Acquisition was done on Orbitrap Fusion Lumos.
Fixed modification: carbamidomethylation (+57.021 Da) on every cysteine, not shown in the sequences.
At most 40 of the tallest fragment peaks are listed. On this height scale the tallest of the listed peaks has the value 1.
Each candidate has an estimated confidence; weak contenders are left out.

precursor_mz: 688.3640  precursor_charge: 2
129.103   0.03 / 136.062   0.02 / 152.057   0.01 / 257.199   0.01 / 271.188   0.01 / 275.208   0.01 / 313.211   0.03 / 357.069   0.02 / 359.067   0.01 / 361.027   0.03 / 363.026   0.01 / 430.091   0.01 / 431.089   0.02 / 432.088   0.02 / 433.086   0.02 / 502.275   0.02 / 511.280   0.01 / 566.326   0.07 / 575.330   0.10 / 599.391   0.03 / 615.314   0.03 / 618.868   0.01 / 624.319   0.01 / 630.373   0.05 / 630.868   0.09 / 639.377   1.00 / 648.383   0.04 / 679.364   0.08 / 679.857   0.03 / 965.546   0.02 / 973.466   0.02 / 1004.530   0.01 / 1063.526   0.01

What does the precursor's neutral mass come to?
1374.713 Da, from (m/z − 1.00728) × 2.

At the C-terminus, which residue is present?
Lysine, written K.

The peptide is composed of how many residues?
Number of residues: 11.

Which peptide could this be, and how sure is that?
1. RRPEAS[+79.9663]PVQKK	confident

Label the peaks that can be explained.
275.21,y2+
599.39,y5+
1063.53,y9+
313.21,b2+
973.47,b8+
615.31,b10++
129.10,y1-H2O+
257.20,y2-H2O+
965.55,y9-H3PO4+
502.28,b9-H3PO4++
566.33,b10-H3PO4++
639.38,precursor-H3PO4++
679.36,precursor-H2O++
679.86,precursor-NH3++

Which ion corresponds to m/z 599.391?
m/z 599.391, ion y5+, the last 5 residues (PVQKK), charge 1+.

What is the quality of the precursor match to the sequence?
Computed m/z 688.3639, giving +0.1 ppm error.

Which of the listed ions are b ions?
b2, b8 and b10.

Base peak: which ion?
For m/z 639.377, the assignment is precursor-H3PO4++: the whole peptide after loss of phosphoric acid.